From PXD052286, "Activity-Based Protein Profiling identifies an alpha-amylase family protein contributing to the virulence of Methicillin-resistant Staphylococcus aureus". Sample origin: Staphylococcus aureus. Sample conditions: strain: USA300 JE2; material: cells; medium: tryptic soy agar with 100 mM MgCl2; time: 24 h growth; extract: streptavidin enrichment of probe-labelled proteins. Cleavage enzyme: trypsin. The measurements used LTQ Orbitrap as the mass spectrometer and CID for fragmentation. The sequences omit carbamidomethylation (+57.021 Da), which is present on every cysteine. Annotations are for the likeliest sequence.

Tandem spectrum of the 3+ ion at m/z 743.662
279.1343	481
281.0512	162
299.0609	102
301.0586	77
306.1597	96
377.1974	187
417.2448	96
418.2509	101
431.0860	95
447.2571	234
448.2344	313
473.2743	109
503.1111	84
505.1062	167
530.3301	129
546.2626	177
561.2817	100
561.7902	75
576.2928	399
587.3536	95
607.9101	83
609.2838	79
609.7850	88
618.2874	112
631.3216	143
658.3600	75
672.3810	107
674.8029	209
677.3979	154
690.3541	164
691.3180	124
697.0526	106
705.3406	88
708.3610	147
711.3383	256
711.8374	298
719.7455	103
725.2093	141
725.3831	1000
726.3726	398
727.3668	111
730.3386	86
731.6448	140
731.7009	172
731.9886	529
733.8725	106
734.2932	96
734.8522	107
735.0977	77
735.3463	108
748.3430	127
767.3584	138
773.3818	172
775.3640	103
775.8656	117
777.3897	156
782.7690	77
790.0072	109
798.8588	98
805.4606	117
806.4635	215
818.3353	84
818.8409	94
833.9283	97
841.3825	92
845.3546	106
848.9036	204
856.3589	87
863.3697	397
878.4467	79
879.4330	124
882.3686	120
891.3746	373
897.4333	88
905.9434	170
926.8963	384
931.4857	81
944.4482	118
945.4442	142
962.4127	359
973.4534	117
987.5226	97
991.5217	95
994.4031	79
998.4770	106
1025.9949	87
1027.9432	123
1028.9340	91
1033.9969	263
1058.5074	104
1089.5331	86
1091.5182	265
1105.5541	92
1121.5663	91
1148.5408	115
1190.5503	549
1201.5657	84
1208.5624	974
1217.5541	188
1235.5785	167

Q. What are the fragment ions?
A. [(306.1597, "y2+"), (377.1974, "y3+"), (448.2344, "y4+"), (473.2743, "b4+"), (576.2928, "y6+"), (691.3180, "y7+"), (730.3386, "y8-H2O+"), (748.3430, "y8+"), (773.3818, "b7+"), (845.3546, "y9-H2O+"), (863.3697, "y9+"), (944.4482, "b9+"), (945.4442, "b9+ isotope"), (994.4031, "y10+"), (1091.5182, "b10+"), (1148.5408, "b11+"), (1217.5541, "b12-H2O+"), (1235.5785, "b12+")]

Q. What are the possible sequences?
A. YPLVDGQGNFGSMDGDGAAAMR (99%)

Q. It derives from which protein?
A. DNA gyrase subunit A (gyrA, P20831), residues 101 to 122; the same sequence is also encoded elsewhere (other genes: 4).